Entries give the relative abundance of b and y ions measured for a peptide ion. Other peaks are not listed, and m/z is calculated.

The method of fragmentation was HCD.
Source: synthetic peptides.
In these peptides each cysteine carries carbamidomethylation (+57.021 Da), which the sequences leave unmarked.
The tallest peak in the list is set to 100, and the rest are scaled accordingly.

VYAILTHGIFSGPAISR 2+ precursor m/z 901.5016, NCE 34
- 175.119  32 y1
- 262.151  7 y2
- 263.139  53 b2
- 334.176  77 b3
- 375.235  11 y3
- 446.272  4 y4
- 447.260  14 b4
- 543.325  5 y5
- 571.309  23 y11^2+
- 600.346  15 y6
- 621.833  9 y12^2+
- 678.375  7 y13^2+
- 678.869  5 b13^2+
- 687.378  16 y7
- 734.917  4 y14^2+
- 770.436  8 y15^2+
- 834.447  32 y8
- 855.472  10 b8
- 947.531  20 y9
- 1004.552  100 y10
- 1141.611  69 y11
- 1242.659  72 y12
- 1355.743  40 y13
- 1356.731  26 b13
- 1468.827  6 y14
- 1539.864  6 y15
- 1540.852  6 b15

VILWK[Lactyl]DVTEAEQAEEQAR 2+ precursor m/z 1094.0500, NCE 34
- 175.119  21 y1
- 213.160  79 b2
- 246.156  14 y2
- 326.244  37 b3
- 374.215  19 y3
- 503.257  25 y4
- 512.323  13 b4
- 632.300  15 y5
- 703.337  29 y6
- 712.439  9 b5
- 827.466  6 b6
- 831.396  30 y7
- 926.535  2 b7
- 960.438  35 y8
- 1031.475  60 y9
- 1160.518  41 y10
- 1261.566  100 y11
- 1360.634  43 y12
- 1475.661  97 y13
- 1675.777  45 y14
- 1861.856  12 y15
- 1974.940  3 y16

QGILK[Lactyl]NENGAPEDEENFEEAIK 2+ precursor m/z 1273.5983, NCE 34
- 147.113  21 y1
- 186.087  34 b2
- 260.197  11 y2
- 299.171  56 b3
- 331.234  19 y3
- 412.255  21 b4
- 460.277  21 y4
- 589.319  17 y5
- 736.388  17 y6
- 850.430  17 y7
- 1108.516  17 y9
- 1449.638  100 y12
- 1577.697  19 y14

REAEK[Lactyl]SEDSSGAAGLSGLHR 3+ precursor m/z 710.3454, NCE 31
- 175.119  96 y1
- 286.151  29 b2
- 312.178  27 y2
- 343.677  43 b5^2+
- 370.214  16 y7^2+
- 405.733  17 y8^2+
- 441.251  2 y9^2+
- 451.714  15 b7^2+
- 482.283  25 y4
- 486.231  27 b4
- 509.228  35 b8^2+
- 513.278  10 y11^2+
- 569.315  77 y5
- 660.289  14 b12^2+
- 686.347  34 b5
- 695.808  5 b13^2+
- 724.318  12 b14^2+
- 739.421  100 y7
- 773.379  7 b6
- 780.860  6 b15^2+
- 810.458  93 y8
- 824.376  10 b16^2+
- 881.495  10 y9
- 902.421  17 b7
- 938.517  10 y10
- 977.959  11 b19^2+
- 1017.448  5 b8
- 1025.549  7 y11
- 1104.480  36 b9
- 1191.512  2 b10
- 1227.608  4 y13
- 1248.534  28 b11
- 1319.571  15 b12
- 1447.630  11 b14

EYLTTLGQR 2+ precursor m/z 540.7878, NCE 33
- 175.119  13 y1
- 237.145  1 y4^2+
- 287.669  1 y5^2+
- 293.113  27 b2
- 303.178  3 y2
- 338.193  1 y6^2+
- 360.199  41 y3
- 406.197  2 b3
- 473.283  36 y4
- 507.245  1 b4
- 574.331  61 y5
- 675.378  100 y6
- 788.462  62 y7
- 951.526  3 y8

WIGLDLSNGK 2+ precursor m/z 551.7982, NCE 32
- 147.113  7 y1
- 204.134  8 y2
- 300.171  15 b2
- 318.177  16 y3
- 357.192  9 b3
- 405.209  18 y4
- 518.293  19 y5
- 585.303  1 b5
- 633.320  13 y6
- 746.404  7 y7
- 785.419  6 b7
- 803.426  100 y8
- 916.510  19 y9

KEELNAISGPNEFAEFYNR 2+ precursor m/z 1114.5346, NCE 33
- 175.119  10 y1
- 258.145  7 b2
- 289.162  4 y2
- 387.187  8 b3
- 452.225  11 y3
- 500.271  8 b4
- 599.294  16 y4
- 614.314  7 b5
- 685.352  15 b6
- 728.336  7 y5
- 798.436  14 b7
- 799.373  10 y6
- 885.468  6 b8
- 942.489  2 b9
- 946.442  14 y7
- 1075.484  5 y8
- 1189.527  3 y9
- 1282.627  2 b12
- 1286.580  26 y10
- 1343.601  46 y11
- 1429.696  2 b13
- 1430.634  100 y12
- 1543.718  30 y13
- 1614.755  20 y14
- 1728.798  16 y15
- 1841.882  4 y16
- 1970.924  1 y17

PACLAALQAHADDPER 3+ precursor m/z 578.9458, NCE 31
- 169.097  43 b2
- 175.119  22 y1
- 304.162  1 y2
- 329.128  38 b3
- 401.214  100 y3
- 420.186  13 y7^2+
- 442.212  9 b4
- 455.704  6 y8^2+
- 513.249  8 b5
- 516.241  12 y4
- 519.734  3 y9^2+
- 552.785  1 b11^2+
- 576.276  10 y10^2+
- 584.286  12 b6
- 610.298  1 b12^2+
- 611.794  16 y11^2+
- 631.268  8 y5
- 647.313  22 y12^2+
- 667.812  5 b13^2+
- 697.370  4 b7
- 702.305  23 y6
- 703.855  15 y13^2+
- 716.338  1 b14^2+
- 783.870  17 y14^2+
- 819.389  14 y15^2+
- 825.429  2 b8
- 839.364  24 y7
- 896.466  2 b9
- 910.401  22 y8
- 1038.460  13 y9
- 1151.544  9 y10
- 1222.581  5 y11
- 1293.618  5 y12
- 1406.702  1 y13

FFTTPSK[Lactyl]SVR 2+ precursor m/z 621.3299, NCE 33
- 175.119  7 y1
- 274.187  1 y2
- 295.144  20 b2
- 361.219  3 y3
- 373.214  24 y6^2+
- 396.192  6 b3
- 423.738  3 y7^2+
- 561.336  2 y4
- 648.367  6 y5
- 745.420  100 y6
- 846.468  29 y7
- 947.516  76 y8
- 1094.584  7 y9

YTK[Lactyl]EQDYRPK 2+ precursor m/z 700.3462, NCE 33
- 147.113  5 y1
- 244.166  22 y2
- 265.118  12 b2
- 400.267  14 y3
- 465.234  8 b3
- 563.330  77 y4
- 568.291  41 y8^2+
- 578.767  2 b8^2+
- 594.277  6 b4
- 618.815  25 y9^2+
- 627.293  76 b9^2+
- 806.416  60 y6
- 837.362  2 b6
- 935.458  100 y7
- 1135.574  63 y8
- 1156.527  14 b8
- 1236.622  14 y9

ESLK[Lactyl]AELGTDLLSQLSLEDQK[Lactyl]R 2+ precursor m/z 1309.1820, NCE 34
- 175.119  47 y1
- 217.082  15 b2
- 330.166  14 b3
- 375.235  14 y2
- 503.294  100 y3
- 530.282  15 b4
- 601.319  12 b5
- 618.321  39 y4
- 730.362  14 b6
- 747.363  42 y5
- 860.447  28 y6
- 900.467  9 b8
- 947.479  80 y7
- 1060.563  39 y8
- 1188.622  22 y9
- 1275.654  92 y10
- 1388.738  51 y11
- 1501.822  26 y12
- 1616.849  22 y13
- 1717.897  20 y14
- 1774.918  62 y15
- 1888.002  17 y16

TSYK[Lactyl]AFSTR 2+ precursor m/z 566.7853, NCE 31
- 175.119  43 y1
- 189.087  28 b2
- 276.167  1 y2
- 312.155  6 b5^2+
- 352.150  4 b3
- 363.199  24 y3
- 391.214  26 y6^2+
- 472.745  13 y7^2+
- 510.267  47 y4
- 581.304  100 y5
- 770.372  2 b6
- 781.420  53 y6
- 857.404  2 b7
- 944.484  51 y7
- 958.452  1 b8
- 1031.516  13 y8

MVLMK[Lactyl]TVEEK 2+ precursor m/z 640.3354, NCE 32
- 147.113  18 y1
- 231.116  100 b2
- 276.155  11 y2
- 338.182  2 b5^2+
- 344.200  26 b3
- 405.198  12 y3
- 468.739  9 y7^2+
- 475.241  2 b4
- 504.266  15 y4
- 525.281  13 y8^2+
- 574.815  2 y9^2+
- 605.314  44 y5
- 776.404  3 b6
- 805.430  62 y6
- 875.473  5 b7
- 936.471  51 y7
- 1049.555  61 y8
- 1148.623  11 y9

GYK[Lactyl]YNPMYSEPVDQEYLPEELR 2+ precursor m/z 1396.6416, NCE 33
- 175.119  36 y1
- 221.092  15 b2
- 288.203  25 y2
- 421.208  81 b3
- 643.341  100 y5
- 1176.589  36 y9
- 1291.616  26 y10
- 1487.738  51 y12
- 1616.780  20 y13
- 1703.812  36 y14